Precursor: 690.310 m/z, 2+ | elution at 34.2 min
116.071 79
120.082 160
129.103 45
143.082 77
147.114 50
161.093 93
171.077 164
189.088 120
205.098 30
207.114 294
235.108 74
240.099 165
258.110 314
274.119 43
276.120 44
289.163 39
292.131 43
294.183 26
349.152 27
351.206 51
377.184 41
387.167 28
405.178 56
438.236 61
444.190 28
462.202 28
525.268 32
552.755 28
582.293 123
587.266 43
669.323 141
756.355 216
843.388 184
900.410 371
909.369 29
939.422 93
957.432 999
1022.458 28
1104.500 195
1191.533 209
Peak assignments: y1 (147.114); y2 (294.183); y3 (351.206); y4 (438.236); y5 (525.268); y6 (582.293); y7 (669.323); y8 (756.355); y9 (843.388); y10 (900.410); y11 (957.432); y12 (1104.500); y12 2+ (552.755); y13 (1191.533); b2 (189.088); b3 (276.120); y1-H2O (129.103); y11-H2O (939.422); y13-H2O 2+ (587.266); b2-H2O (171.077); b3-H2O (258.110); b4-H2O (405.178); b5-H2O (462.202); a2 (161.093); internal FG (205.098); internal SF-CO (207.114); internal SF (235.108); internal SFG-H2O (274.119); internal SFG (292.131); internal SFGG (349.152); immonium F (120.082)
Candidate: STSFGGSSSGSSGFK (prob. 0.99)
Mods: none; Elemental formula: C57H86N16O24; Bond coverage: 13 of 14; Protein match: DnaJ homolog subfamily B member 8 (DNAJB8, Q8NHS0); Position in protein: 166-180; Taxon: Homo sapiens

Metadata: The material is from Homo sapiens. Fragmented using HCD.